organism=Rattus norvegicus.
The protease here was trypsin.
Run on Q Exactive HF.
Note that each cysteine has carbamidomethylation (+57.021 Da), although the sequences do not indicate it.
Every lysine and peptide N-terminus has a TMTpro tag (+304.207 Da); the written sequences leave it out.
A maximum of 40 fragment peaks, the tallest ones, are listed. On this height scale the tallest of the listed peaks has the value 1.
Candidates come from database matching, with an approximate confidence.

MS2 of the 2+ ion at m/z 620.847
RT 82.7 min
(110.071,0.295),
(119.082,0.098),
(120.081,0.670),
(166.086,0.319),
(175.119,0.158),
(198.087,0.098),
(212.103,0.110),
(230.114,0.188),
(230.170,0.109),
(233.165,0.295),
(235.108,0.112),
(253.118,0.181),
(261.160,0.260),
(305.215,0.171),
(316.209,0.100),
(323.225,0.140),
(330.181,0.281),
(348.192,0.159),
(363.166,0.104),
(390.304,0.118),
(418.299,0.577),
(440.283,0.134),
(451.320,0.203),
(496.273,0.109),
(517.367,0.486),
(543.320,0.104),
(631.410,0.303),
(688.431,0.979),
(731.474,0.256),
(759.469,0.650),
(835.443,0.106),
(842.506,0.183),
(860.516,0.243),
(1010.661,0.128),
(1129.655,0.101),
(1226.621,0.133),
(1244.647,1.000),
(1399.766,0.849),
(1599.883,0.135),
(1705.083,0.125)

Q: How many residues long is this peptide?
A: A total of 9 residues.

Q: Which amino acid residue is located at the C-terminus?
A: Phenylalanine (F)

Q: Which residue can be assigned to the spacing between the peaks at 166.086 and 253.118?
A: That is a gap of 87.032, so it matches serine (S) (residue mass 87.032).

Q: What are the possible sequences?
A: LVNGATQSF, 99%

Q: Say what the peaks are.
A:
y1: 166.086
y2: 253.118
b1: 418.299
b2: 517.367
b3: 631.410
b4: 688.431
b5: 759.469
b6: 860.516
y2-H2O: 235.108
y3-H2O: 363.166
b6-H2O: 842.506
a1: 390.304
a5: 731.474
internal TQ-H2O: 212.103
internal TQ: 230.114
F immonium: 120.081
cleaved tag: 305.215

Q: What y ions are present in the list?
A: y1 and y2.

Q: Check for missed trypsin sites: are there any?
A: Zero missed sites.

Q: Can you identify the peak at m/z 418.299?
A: m/z 418.299 is assigned as b1, that is, the first residue (L), charge 1+.